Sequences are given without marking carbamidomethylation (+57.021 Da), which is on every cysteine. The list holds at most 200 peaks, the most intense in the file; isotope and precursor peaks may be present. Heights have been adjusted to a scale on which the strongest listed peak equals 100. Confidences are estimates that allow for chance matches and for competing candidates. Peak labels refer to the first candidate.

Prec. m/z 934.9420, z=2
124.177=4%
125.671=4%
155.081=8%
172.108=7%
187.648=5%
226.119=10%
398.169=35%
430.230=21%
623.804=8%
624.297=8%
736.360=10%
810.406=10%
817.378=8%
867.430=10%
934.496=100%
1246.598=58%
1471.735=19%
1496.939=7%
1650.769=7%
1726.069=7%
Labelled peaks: 430.230 y4, 810.406 y8, 867.430 y9, 1246.598 y13, 623.804 y13²⁺, 1471.735 y16, 736.360 y16²⁺, 398.169 b5, 155.081 internal-PG, 226.119 internal-PQ
Potential peptides:
1) GDPGAPGAPGPQGPPGEPGEK (good, 90%)
Elemental formula: C80H121N23O29
Theoretical neutral mass: 1867.8701 Da
Precursor mass error: -0.3 ppm
Intensity explained: 55%
Organism: Trichoplusia ni
Neutral mass: 1867.869 Da
Residues whose order the peaks leave open: G1-A5, P6-A8, P9-Q12, P14-E17, P18-K21

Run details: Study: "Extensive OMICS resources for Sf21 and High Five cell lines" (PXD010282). Species in the dataset: Spodoptera frugiperda and Trichoplusia ni. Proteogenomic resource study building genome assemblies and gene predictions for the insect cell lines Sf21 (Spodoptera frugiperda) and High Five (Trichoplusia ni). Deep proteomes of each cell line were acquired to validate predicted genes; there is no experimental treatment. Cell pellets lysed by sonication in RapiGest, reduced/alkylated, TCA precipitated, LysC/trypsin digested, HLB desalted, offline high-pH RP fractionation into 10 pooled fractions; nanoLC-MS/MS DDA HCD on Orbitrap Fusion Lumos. Experimental condition: strain: High Five; material: cells; extract: tryptic peptides, high pH reversed-phase prefractionated; method: MaxQuant Andromeda peak list, HCD FTMS. Digestion: trypsin. Multiply charged fragments may be listed at their singly charged m/z, since the data were charge-deconvoluted.